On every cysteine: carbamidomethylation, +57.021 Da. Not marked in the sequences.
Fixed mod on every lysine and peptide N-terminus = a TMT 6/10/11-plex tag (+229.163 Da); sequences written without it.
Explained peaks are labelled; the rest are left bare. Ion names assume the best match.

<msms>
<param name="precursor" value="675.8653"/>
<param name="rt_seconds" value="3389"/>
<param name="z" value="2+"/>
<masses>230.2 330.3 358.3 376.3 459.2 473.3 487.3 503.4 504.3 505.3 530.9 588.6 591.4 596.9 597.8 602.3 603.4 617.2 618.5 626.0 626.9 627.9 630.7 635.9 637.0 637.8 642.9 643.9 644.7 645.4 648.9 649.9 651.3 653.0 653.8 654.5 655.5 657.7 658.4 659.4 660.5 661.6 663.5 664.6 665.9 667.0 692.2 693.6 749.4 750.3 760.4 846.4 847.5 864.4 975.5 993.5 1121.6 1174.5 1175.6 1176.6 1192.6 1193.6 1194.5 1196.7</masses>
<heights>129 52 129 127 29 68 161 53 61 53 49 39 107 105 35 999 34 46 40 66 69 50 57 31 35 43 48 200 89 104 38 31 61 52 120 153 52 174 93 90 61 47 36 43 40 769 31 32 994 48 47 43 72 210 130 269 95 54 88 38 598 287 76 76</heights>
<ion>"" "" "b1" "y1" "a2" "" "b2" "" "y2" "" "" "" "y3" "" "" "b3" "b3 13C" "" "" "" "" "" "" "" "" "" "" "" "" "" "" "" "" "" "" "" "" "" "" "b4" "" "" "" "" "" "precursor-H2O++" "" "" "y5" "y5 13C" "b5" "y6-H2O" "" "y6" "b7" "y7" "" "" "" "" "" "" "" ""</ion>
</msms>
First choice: QEDGTSQK, probability 0.99
Molecular formula: C50[13C]8H97N13[15N]2O21 | Theoretical neutral mass: 1349.7193 Da | Precursor error: -2.4 ppm | Bonds covered: 7 of 7 | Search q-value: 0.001 | Source protein: Tyrosine-protein kinase Mer (Mertk, P57097) | Residues whose order the peaks leave open: none

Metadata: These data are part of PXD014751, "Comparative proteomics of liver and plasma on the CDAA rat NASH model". The sample was sourced from Rattus norvegicus. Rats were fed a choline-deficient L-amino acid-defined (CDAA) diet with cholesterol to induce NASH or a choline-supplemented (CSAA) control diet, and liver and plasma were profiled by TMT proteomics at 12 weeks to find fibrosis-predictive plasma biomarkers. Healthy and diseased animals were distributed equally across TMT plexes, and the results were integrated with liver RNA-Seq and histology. Recorded for this sample: strain: Han Wistar (RjHan:WI); time: 12 weeks on diet; diet: CDAA and CSAA animals mixed in one TMT plex. Digestion was done with trypsin. Acquired on Orbitrap Fusion Lumos with CID. Fragments were measured at unit resolution, so match them within 0.5 m/z.